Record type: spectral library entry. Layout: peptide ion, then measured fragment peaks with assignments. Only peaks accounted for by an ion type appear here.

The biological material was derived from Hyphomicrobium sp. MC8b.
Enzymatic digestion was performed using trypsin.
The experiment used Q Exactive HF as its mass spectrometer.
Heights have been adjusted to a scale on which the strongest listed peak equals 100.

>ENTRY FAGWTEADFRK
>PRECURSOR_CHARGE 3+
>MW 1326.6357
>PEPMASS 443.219
m/e,Abund %,annotation
102.056,2.30,imm E
120.081,100.00,imm F
129.103,1.06,y1-H2O
147.113,1.05,y1
159.091,21.68,imm W
191.118,14.55,a2
203.102,1.26,int TE-CO
213.088,1.09,int TE-H2O
216.113,10.44,int GW-CO
219.113,4.21,b2
225.644,1.08,y3 2+
231.097,2.97,int TE
244.108,8.47,int GW
304.177,1.21,int FR
433.256,1.28,y3-NH3
437.214,1.21,precursor-H2O 3+
450.282,20.87,y3
565.308,2.89,y4
636.346,6.43,y5
765.387,6.97,y6
866.434,10.30,y7
Chance of being right: 99%

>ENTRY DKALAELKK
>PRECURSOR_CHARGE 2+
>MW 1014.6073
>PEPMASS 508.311
m/e,Abund %,annotation
84.081,34.59,imm K-NH3
86.097,15.72,imm L/I
129.102,100.00,y1-H2O
130.087,8.69,y1-NH3
147.113,12.05,y1
226.118,23.43,b2-H2O
227.103,3.73,b2-NH3
244.129,11.74,b2
256.166,4.21,int ALA
257.197,2.13,y2-H2O
275.207,8.29,y2
297.156,6.93,b3-H2O
314.171,11.40,int LAE
315.167,6.76,b3
385.207,7.53,int ALAE
388.293,6.41,y3
428.251,1.93,b4
588.370,5.76,y5
701.454,6.80,y6
772.490,14.28,y7
Chance of being right: 99%

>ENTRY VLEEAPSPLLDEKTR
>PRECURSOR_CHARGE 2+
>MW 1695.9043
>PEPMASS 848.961
m/e,Abund %,annotation
175.119,21.72,y1
185.092,4.39,int PS
185.165,32.37,a2
213.160,24.89,b2
215.140,4.80,int LE-CO
241.082,4.27,int EE-H2O
243.134,11.60,int LE
259.092,9.24,int EE
312.119,6.44,int EEA-H2O
330.129,12.37,int EEA
342.204,8.03,b3
372.176,7.68,int LEE
443.215,6.56,int LEEA
471.244,5.21,b4
486.279,12.79,y8 2+
533.304,17.19,y4
578.320,2.49,y10 2+
648.330,4.93,y5
761.414,7.60,y6
971.546,19.21,y8
1058.582,10.29,y9
1137.621,4.79,y10-H2O
1138.610,6.68,y10-NH3
1155.636,100.00,y10
1226.664,17.16,y11
1355.723,8.14,y12
1484.755,7.42,y13
Chance of being right: 99%